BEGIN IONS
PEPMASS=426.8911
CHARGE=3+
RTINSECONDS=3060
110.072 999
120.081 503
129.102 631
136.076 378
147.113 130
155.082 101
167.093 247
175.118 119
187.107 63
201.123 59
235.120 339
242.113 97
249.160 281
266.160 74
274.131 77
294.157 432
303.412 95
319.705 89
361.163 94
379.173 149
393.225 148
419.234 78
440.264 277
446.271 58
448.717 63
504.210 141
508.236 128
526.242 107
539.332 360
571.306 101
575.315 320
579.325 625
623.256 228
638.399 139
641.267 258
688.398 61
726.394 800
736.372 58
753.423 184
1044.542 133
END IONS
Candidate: HPGSFDVVH[Carbamidomethyl]VK, fair
Observed mass: 1277.651 Da
Labelled peaks:
H immonium 110.07
y1-H2O 129.10
F immonium 120.08
int. VH[Carbamidomethyl] 294.16
y4 539.33
b2 235.12
y3 440.26
b6 641.27
b6-H2O 623.26
y6 753.42
b4 379.17
int. VVH[Carbamidomethyl] 393.23
int. PGSFD 504.21
y5 638.40
y9 1044.54
y1 147.11
b5-H2O 508.24
b5 526.24
y10++ 571.31
int. PG 155.08
int. PGS 242.11
b4-H2O 361.16
y5++ 319.71
b3-H2O 274.13
int. VH[Carbamidomethyl]-CO 266.16

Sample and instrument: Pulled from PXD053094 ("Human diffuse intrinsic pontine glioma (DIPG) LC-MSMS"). Sample source (organism): Homo sapiens. Sample details: material: anti-Flag immunoprecipitate from whole-cell lysate; extract: Flag affinity pull-down, SDS-PAGE gel bands. Digestion: trypsin. These are HCD spectra acquired on Q Exactive HF.